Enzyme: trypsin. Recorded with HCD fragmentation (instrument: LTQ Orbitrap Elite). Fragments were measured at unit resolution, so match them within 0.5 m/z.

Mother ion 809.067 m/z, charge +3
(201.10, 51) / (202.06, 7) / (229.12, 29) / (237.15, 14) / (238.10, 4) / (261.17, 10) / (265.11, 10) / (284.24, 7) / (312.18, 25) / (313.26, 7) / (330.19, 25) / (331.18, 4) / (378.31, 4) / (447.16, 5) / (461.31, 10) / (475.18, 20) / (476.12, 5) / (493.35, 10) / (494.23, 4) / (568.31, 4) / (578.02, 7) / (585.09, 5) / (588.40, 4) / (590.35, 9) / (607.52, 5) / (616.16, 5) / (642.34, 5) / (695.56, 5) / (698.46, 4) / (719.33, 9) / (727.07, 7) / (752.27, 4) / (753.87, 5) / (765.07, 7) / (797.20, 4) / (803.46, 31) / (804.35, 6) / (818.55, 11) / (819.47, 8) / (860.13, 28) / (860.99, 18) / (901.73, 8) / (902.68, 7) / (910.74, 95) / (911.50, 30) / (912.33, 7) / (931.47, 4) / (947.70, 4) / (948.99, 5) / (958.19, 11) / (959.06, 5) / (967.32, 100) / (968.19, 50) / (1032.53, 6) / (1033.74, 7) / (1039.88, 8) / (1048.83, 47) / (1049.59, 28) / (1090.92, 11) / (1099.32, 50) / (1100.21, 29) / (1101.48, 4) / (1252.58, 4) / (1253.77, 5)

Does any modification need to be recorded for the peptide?
None to report.

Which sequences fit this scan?
DLTYITSQNHGYTIVEESLNK
P(correct): 99%

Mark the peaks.
a2	201.10
b2	229.12
y2	261.17
b3-H2O	312.18
b3	330.19
y4	461.31
b4-H2O	475.18
b4-H2O isotope	476.12
b4	493.35
b4 isotope	494.23
b5-H2O	588.40
y5	590.35
y12++	695.56
y6	719.33
p-H2O+++	803.46
y7	818.55
y15++	860.13
y16++	910.74
y8	931.47
y17-H2O++	958.19
y17++	967.32
y9	1032.53
y18++	1048.83
y19++	1099.32
y11	1252.58